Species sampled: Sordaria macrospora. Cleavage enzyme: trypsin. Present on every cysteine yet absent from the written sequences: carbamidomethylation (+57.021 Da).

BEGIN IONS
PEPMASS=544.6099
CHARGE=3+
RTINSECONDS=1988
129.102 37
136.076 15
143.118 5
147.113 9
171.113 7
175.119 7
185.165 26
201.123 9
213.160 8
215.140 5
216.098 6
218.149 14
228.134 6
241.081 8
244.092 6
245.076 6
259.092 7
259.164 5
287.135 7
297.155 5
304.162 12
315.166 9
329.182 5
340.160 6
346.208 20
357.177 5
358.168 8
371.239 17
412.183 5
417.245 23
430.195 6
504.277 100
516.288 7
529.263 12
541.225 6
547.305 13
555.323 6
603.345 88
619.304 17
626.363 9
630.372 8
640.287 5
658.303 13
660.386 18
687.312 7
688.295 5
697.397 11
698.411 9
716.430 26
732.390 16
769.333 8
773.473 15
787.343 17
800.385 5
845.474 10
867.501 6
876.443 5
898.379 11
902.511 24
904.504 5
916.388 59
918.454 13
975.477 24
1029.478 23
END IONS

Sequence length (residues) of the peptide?
16 residues long.

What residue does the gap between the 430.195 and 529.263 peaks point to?
The step is 99.068; valine (V) has residue mass 99.068 and matches it.

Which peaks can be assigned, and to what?
147.113: y1 +K, 218.149: y2 +A, 346.208: y4 +GA, 417.245: y5 +A, 504.277: y6 +S, 603.345: y7 +V, 716.430: y8 +I, 845.474: y9 +E, 430.195: b4, 529.263: b5 +V, 658.303: b6 +E, 787.343: b7 +E, 916.388: b8 +E, 1029.478: b9 +I, 129.102: y1-H2O, 201.123: y2-NH3, 329.182: y4-NH3, 412.183: b4-H2O, 640.287: b6-H2O, 769.333: b7-H2O, 898.379: b8-H2O, 185.165: int. IV-CO, 213.160: int. IV, 216.098: int. SAG, 241.081: int. EE-H2O, 245.076: int. DE, 259.092: int. EE, 287.135: int. SAGA

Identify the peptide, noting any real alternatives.
GKDEVEEEIVSAGAAK (prob. 98%)
Further peaks fit a co-eluting peptide: GKEILMAIGR, 2+, precursor 544.32. Ions: 175.119: y1, 315.166: b3, 547.305: y5, 660.386: y6, 773.473: y7, 902.511: y8